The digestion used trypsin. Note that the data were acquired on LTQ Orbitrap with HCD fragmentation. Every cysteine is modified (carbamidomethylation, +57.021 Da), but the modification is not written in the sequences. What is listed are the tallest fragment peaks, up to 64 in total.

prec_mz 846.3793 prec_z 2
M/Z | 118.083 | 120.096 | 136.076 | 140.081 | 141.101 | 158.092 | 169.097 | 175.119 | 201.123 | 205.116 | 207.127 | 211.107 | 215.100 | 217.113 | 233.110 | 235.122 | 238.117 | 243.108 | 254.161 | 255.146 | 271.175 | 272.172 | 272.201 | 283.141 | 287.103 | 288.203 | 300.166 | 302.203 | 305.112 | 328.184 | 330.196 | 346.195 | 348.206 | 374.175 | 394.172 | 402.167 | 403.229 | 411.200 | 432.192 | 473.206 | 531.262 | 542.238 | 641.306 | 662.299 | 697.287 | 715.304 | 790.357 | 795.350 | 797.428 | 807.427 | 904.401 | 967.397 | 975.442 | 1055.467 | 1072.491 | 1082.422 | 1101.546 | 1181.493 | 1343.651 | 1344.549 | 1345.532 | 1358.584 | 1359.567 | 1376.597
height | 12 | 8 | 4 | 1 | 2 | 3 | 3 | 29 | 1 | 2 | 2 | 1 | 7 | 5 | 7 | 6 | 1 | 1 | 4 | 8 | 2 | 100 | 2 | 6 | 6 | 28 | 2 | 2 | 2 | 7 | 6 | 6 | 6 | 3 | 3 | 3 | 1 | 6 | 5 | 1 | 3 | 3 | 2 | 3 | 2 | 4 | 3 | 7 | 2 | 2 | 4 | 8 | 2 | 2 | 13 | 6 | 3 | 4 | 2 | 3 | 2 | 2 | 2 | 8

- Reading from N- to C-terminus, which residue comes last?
  Arginine, i.e. R.

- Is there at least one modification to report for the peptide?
  Yes, it is modified: a deuterated dimethyl label on the N-terminus.

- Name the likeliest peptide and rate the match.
  [+32.0564]-DSLYVDGDCTMDIR
Confidence in the match: highly likely, 90%

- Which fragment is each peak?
  175.12 [y1]; 288.20 [y2]; 967.40 [y8]; 120.10 [a1]; 795.35 [y6]; 348.21 [b3]; 1082.42 [y9]; 330.20 [b3-H2O]; 235.12 [b2]; 217.11 [b2-H2O]; 1181.49 [y10]; 136.08 [immonium Y]; 158.09 [y1-NH3]; 1344.55 [y11]; 271.18 [y2-NH3]; 207.13 [a2]; 403.23 [y3]